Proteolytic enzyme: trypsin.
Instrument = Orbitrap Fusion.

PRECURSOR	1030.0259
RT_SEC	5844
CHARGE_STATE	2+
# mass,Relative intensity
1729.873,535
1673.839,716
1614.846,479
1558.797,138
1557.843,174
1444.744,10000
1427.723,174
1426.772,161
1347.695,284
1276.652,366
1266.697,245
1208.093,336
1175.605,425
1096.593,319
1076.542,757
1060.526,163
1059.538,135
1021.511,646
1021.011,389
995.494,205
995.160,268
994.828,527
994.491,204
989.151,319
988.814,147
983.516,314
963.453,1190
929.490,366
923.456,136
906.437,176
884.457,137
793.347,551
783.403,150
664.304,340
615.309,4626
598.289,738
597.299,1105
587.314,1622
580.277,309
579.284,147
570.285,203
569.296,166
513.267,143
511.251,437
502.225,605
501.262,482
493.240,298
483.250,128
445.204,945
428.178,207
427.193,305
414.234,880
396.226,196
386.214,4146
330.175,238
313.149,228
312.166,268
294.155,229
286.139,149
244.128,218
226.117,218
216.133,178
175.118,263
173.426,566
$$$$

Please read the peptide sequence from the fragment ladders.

The neutral mass is 2058.037 Da for the 2+ precursor at m/z 1030.0259.

y ladder, read from the C-terminal end, beginning with water plus a proton (19.018):
y1 175.118: +156.100 = R
y3 386.214: +211.096 = a gap that fits N + P (order open)
y5 664.304: +278.090 = a gap that fits D + Y, or F + M, or M + M(+15.99) (order open)
y6 793.347: +129.043 = E
y7 906.437: +113.090 = L/I
y8 963.453: +57.016 = G
y9 1076.542: +113.089 = L/I
y10 1175.605: +99.063 = V
y11 1276.652: +101.047 = T
y12 1347.695: +71.043 = A
y13 1444.744: +97.049 = P
y15 1614.846: +170.102 = a gap that fits A + V, or G + L/I (order open)
y16 1729.873: +115.027 = D
From: last y ion; to: whole peptide (MH+); difference: 329.17 = a stretch that the mass alone does not identify

b series read N-terminus first; origin at a proton (1.007):
b? 330.175: +329.168 = a stretch that the mass alone does not identify
b? 445.204: +115.029 = D
b? 502.225: +57.021 = G
b? 615.309: +113.084 = L/I
b? 783.403: +168.094 = a gap that fits A + P (order open)
b? 983.516: +200.113 = a gap that fits L/I + S, or T + V (order open)
b? 1096.593: +113.077 = L/I
b? 1266.697: +170.104 = a gap that fits A + V, or G + L/I (order open)
b? 1558.797: +292.100 = a gap that fits E + Y (order open)
b? 1673.839: +115.042 = D
Spacing between the final b ion and MH+ minus water: 367.19 = a stretch that the mass alone does not identify

Given the precursor mass, the b ion at 1558.797 and the y ion at 664.304 break bonds that are 163.05 apart: Y

So far the sequence reads [gap 329.168]DGLPATVLGLEYD[gap 211.096]R, with masses in place of the unread parts. Mass does not tell L from I, so L stands for either.

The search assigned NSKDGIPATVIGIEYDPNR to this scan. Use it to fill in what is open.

NSK weighs 329.170, for the gap of 329.168.
PN weighs 211.096, for the gap of 211.096.
Whole peptide: calculated 2058.038 Da, measured 2058.037.

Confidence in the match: 99%
Ion assignments:
- y13, 1444.74
- b6, 615.31
- y3, 386.21
- a6, 587.31
- y8, 963.45
- b6-H2O, 597.30
- b4, 445.20
- internal KDGI, 414.23
- y9, 1076.54
- b16, 1673.84
- precursor-NH3 2+, 1021.51
- b5, 502.23
- y6, 793.35
- y16, 1729.87
- y15, 1614.85
- y10, 1175.61
- precursor-H2O 2+, 1021.01
- y17 2+, 929.49
- y11, 1276.65
- y5, 664.30
- b11, 1096.59
- b10, 983.52
- b4-H2O, 427.19
- y12, 1347.70
- b3-H2O, 312.17
- y1, 175.12
- b13, 1266.70
- b3, 330.18
- b3-NH3, 313.15
- internal KD, 244.13
- b4-NH3, 428.18
- internal SK, 216.13
- y7, 906.44
- y13-NH3, 1427.72
- b8, 783.40
- internal DGI, 286.14
- b15, 1558.80